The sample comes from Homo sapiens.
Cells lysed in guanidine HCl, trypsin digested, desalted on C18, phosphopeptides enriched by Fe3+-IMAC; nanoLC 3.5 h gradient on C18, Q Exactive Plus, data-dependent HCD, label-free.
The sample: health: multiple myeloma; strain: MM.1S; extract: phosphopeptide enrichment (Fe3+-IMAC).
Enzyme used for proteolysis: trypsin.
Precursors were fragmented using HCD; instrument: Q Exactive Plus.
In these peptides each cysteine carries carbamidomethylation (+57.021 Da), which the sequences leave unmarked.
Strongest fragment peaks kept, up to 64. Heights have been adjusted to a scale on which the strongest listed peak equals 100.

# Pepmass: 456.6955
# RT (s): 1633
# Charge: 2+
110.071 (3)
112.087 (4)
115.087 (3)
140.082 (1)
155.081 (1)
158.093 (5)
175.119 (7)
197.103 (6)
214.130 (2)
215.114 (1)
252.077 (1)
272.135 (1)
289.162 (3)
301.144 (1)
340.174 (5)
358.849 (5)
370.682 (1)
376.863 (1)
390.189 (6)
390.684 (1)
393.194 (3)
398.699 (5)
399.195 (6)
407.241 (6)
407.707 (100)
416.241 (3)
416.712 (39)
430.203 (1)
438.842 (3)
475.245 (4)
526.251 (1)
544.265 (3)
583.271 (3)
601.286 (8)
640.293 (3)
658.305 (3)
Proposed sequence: GRGS[Phospho]WGGR, probability 99%
Elemental formula: C34H54N15O13P | Monoisotopic mass: 911.3763 Da | Precursor mass error: +0.1 ppm | Cleavages seen: 4 of 7 | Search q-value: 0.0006 | From protein: 7SK snRNA methylphosphate capping enzyme (MEPCE, Q7L2J0) | Protein's organism: Homo sapiens | Precursor neutral mass: 911.376 Da
Ion assignments:
mz,ion
175.119,y(1) +R
289.162,y(3) +GG
475.245,y(4) +W
214.130,b(2) +GR
158.093,y(1)-NH3
215.114,y(2)-NH3
272.135,y(3)-NH3
544.265,y(5)-H3PO4
601.286,y(6)-H3PO4
301.144,y(6)-H3PO4(2+)
197.103,b(2)-NH3
340.174,b(4)-H3PO4
526.251,b(5)-H3PO4
583.271,b(6)-H3PO4
640.293,b(7)-H3PO4
407.707,p-H3PO4(2+)
112.087,Imm-R-NH3